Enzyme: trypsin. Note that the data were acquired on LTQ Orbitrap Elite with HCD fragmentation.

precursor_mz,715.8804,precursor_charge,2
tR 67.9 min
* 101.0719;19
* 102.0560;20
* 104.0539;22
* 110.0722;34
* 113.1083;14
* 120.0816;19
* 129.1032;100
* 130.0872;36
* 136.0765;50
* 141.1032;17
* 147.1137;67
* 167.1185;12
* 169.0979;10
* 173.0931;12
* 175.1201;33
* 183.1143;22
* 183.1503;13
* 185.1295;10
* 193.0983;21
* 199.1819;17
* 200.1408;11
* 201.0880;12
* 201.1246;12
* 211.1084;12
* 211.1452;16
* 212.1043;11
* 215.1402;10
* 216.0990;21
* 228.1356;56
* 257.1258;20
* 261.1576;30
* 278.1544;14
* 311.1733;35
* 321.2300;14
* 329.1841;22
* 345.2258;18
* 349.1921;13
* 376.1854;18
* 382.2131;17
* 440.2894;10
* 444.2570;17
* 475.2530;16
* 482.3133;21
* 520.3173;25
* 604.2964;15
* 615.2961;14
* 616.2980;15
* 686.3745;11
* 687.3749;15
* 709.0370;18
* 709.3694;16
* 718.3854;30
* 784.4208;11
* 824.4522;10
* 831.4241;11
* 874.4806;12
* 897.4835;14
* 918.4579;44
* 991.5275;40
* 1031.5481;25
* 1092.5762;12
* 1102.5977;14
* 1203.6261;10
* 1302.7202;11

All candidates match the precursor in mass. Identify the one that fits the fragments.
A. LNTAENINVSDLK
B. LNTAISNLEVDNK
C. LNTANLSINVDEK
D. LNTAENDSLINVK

B, that is, LNTAISNLEVDNK.

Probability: 99%
Peaks accounted for:
147.1137: y1
261.1576: y2
376.1854: y3
475.2530: y4
604.2964: y5
831.4241: y7
918.4579: y8
1031.5481: y9
1203.6261: y11
228.1356: b2
329.1841: b3
129.1032: y1-H2O
130.0872: y1-NH3
211.1084: b2-NH3
311.1733: b3-H2O
382.2131: b4-H2O
200.1408: a2
102.0560: imm E